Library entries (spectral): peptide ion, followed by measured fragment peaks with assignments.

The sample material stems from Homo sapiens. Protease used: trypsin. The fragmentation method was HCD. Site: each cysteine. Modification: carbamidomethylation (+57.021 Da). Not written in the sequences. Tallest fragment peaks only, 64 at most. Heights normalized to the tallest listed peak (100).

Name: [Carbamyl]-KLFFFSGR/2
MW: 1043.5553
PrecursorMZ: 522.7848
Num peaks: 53
77.667 2
84.081 61 immonium K-NH3
86.097 46 immonium L/I
101.108 3 immonium K
110.072 9
112.087 4 immonium R-NH3
115.087 3
120.081 30 immonium F
128.188 2
129.102 100
130.087 3
136.076 4
143.118 4
147.113 4
155.081 27
158.093 4 y1-NH3
167.055 4
172.108 6 b1
175.119 20 y1
194.829 2
197.166 10
223.143 3
224.176 11
231.150 5
232.139 3 y2
240.170 18
242.186 3
257.196 3 a2
261.160 5 int. LF
267.149 5 int. FF-CO
267.179 4 b2-H2O
268.166 5 b2-NH3
285.192 4 b2
291.181 3
295.142 4 int. FF
299.061 3
300.062 4
301.059 4
302.146 4 y3-NH3
319.173 12 y3
342.215 3
382.175 3 int. FFS
387.238 61
428.683 3
462.474 3
466.242 35 y4
497.714 4
534.310 9
596.282 4 y5-NH3
613.308 65 y5
760.375 52 y6
873.467 19 y7
874.456 13
Estimated probability: 99%

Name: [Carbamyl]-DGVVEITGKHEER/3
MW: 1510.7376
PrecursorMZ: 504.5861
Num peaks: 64
110.072 27 immonium H
120.081 87
129.066 8
129.102 100 int. GV-CO
130.086 13
131.045 32 a1
136.076 54
143.118 10
147.113 19
157.097 10 int. GV
159.040 42 b1
165.055 27
171.149 11
173.056 38
175.119 52 y1
182.081 43
186.123 15 int. GK
197.128 19 int. IT-H2O
201.123 37 int. VE-CO
215.139 34 int. IT
216.061 67 b2
226.118 32
229.118 74 int. VE
235.108 11
244.129 11
256.166 9 int. GVV
258.145 10
269.124 66
272.125 9
285.635 9 y4 2+
287.135 18 a3
287.171 9 int. TGK
297.118 10 b3-H2O
299.062 10
304.161 38 y2
315.129 24 b3
378.193 18 y6 2+
389.729 24
403.205 9
428.717 55 y7 2+
433.203 20 y3
473.757 17
474.244 14
485.260 29 y8 2+
506.311 19
540.775 27 y9-H2O 2+
549.780 35 y9 2+
561.273 27
564.259 12
570.263 55 y4
599.314 49 y10 2+
648.305 62
672.336 10
677.349 9
698.360 13 y5
729.352 37
755.379 54 y6
767.355 9
795.371 10
800.424 31
828.424 14
856.426 69 y7
969.511 29 y8
1098.539 10
Estimated probability: 99%